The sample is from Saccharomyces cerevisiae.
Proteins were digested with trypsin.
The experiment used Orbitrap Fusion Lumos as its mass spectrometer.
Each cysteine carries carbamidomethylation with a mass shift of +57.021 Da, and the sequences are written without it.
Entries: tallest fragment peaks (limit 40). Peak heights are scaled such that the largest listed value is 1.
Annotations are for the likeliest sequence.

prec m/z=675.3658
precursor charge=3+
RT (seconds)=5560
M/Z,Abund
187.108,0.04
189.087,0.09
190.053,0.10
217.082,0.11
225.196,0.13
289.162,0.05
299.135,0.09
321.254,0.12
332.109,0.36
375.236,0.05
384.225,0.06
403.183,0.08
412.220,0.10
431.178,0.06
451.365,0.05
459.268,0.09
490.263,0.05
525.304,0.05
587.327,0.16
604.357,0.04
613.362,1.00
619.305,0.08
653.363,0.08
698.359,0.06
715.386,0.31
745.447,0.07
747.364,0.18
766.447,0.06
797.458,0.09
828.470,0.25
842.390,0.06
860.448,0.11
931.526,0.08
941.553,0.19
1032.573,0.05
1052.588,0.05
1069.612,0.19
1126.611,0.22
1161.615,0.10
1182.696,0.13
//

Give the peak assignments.
y2 +NR (289.16), y3 +K(+42.01) (459.27), y4 +Q (587.33), y5 +Q (715.39), y6 +L (828.47), y7 +L (941.55), y8 +Q (1069.61), y9 +L (1182.70), y13++ (797.46), b2 +SE (217.08), b3 +D (332.11), b4 +V (431.18), b8 (842.39), y5-NH3 (698.36), y8-NH3 (1052.59), a2 (189.09), a4 (403.18), int. PSN (299.14), int. PSNI (412.22), int. PSNIL (525.30), int. PSNILQ (653.36)

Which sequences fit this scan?
SEDVPSNILQLLQQK(+42.01)NR (0.90)

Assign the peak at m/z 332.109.
The peak at m/z 332.109 is b3: the first 3 residues (SED), charge 1+.

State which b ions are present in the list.
b2, b3, b4 and b8.